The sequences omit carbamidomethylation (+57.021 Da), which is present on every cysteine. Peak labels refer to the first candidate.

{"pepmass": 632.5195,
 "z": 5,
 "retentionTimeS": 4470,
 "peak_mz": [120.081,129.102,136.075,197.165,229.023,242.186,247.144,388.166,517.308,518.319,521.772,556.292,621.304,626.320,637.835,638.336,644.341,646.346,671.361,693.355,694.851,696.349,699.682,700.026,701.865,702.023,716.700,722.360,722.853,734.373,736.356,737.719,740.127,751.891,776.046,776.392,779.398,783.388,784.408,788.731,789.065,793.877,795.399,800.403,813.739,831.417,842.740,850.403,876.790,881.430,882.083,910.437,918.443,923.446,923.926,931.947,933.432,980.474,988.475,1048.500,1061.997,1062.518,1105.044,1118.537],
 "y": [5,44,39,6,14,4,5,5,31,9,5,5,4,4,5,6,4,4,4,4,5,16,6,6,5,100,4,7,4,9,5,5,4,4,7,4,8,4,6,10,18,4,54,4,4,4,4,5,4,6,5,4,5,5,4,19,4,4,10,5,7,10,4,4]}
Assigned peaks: 517.308 (y5), 795.399 (y7 +YD), 699.682 (y17+++), 813.739 (y20+++ +NNN), 842.740 (y21+++ +S), 242.186 (b2 +KI), 1062.518 (b9), 722.853 (b12++ +PER), 702.023 (b17+++), 734.373 (b18+++ +P), 788.731 (b19+++ +Y), 881.430 (b21+++ +YD), 910.437 (b22+++ +S), 120.081 (imm(F)), 136.075 (imm(Y)), 789.065 (b19+++ isotope)
First choice: KIYIDSNNNPERFLRENPYYDSRVVG (prob. 0.90)
Modifications: none
Share of listed intensity explained: 50%
Backbone bonds with an ion: 10 of 25
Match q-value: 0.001
Protein match: Clathrin heavy chain 1 (CLTC, Q00610)
Protein positions: 881-906

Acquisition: The sample was taken from Homo sapiens. Sample conditions: material: frontal cortex; clinical group: Alzheimer's disease. Proteolysis: Lys-N. The fragmentation method was HCD, and the measurements were made on Orbitrap Eclipse.